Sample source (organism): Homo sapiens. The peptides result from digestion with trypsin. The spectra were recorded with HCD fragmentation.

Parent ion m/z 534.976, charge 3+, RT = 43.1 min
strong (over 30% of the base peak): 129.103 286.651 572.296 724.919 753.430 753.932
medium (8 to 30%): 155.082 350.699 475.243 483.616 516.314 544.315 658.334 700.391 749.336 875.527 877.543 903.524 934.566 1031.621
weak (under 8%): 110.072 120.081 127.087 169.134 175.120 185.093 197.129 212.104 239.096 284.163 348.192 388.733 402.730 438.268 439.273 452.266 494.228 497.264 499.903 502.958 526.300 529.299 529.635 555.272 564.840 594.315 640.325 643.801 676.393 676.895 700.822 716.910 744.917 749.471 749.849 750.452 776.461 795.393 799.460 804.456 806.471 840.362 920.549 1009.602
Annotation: y1+ +R 175.120, y4+ +GGW 475.243, y5+ +P 572.296, y5++ 286.651, y6+ +K 700.391, y6++ 350.699, y7+ +V 799.460, y9+ +PL 1009.602, y11++ +WR 676.393, y12++ +P 724.919, y12+++ 483.616, y13++ +G 753.430, b2+ +PG 155.082, b5+ +PWR 594.315, b7+ +PL 804.456, b7++ 402.730, b8+ +V 903.524, b8++ 452.266, b9+ +K 1031.621, b9++ 516.314, b10++ +P 564.840, y5-NH3+ 555.272, y13-NH3++ 744.917, a2+ 127.087, a7+ 776.461, a8+ 875.527, p-NH3+++ 529.299, PGG internal 212.104, GPWR internal 497.264, p-NH3+++ 13C 529.635, y11++ 13C 676.895, y13++ 13C 753.932
First choice: PGPWRPLVKPGGWR [99%]
Modified residues: none
Calculated mass: 1601.8943 Da
Explained intensity: 73%
Protein: Eukaryotic translation initiation factor 3 subunit A (EIF3A, Q14152)
Neutral mass: 1601.906 Da
Probable co-eluting peptide: FLSPVVPNYDNVHPNYHK, charge 4, m/z 535.77; its peaks: b3+ 348.192, b5+ 544.315, y5+ 658.334, y6+ 795.393